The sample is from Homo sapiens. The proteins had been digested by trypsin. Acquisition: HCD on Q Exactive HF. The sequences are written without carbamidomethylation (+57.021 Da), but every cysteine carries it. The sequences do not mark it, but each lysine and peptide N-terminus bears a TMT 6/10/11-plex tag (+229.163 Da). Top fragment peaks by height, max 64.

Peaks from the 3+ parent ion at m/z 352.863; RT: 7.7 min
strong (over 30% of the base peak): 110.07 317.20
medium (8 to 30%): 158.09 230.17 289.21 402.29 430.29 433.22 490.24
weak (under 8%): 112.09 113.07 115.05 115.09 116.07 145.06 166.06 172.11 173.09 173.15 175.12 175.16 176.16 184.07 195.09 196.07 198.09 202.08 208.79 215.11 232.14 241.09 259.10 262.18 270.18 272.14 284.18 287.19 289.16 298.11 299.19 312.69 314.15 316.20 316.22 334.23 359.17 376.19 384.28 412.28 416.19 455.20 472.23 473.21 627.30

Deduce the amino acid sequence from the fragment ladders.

The precursor ion (m/z 352.863, charge 3+) has a neutral mass of 1055.567 Da.

Here is the y series, read from the C-terminus and starting from water plus a proton (19.018):
y1 175.12: +156.10 = R
y2 232.14: +57.02 = G
y3 289.16: +57.02 = G
y4 376.19: +87.03 = S
y5 433.22: +57.03 = G
y6 490.24: +57.02 = G
y7 627.30: +137.06 = H
Step from the final y ion to the whole peptide (MH+): 429.27 = a gap that could be L/I + S, or T + V, after taking off the terminal +229.16

b series, N-terminal end first, starting from the mass of a proton (1.007):
b1 317.20: +316.19 = S with the terminal +229.16
b2 430.29: +113.09 = L/I

The sequence assigned to this spectrum is SIHGGSGGR, and its computed mass is 1055.567 Da. The ladders do not distinguish L from I.

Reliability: 99%
Fragment assignments: Imm-H at 110.07, Imm-R-NH3 at 112.09, internal GG at 115.05, internal GS at 145.06, y1-NH3+ at 158.09, y1+ at 175.12, internal GGS-H2O at 184.07, internal HG at 195.09, internal GGS at 202.08, y2-NH3+ at 215.11, tag ion at 230.17, y2+ at 232.14, internal GGSG at 259.10, y3-NH3+ at 272.14, b3++ at 284.18, y3+ at 289.16, a1+ at 289.21, b4++ at 312.69, y7++ at 314.15, b1+ at 317.20, y4-NH3+ at 359.17, y4+ at 376.19, a2+ at 402.29, b2-H2O+ at 412.28, y5-NH3+ at 416.19, b2+ at 430.29, y5+ at 433.22, y6-H2O+ at 472.23, y6-NH3+ at 473.21, y6+ at 490.24, y7+ at 627.30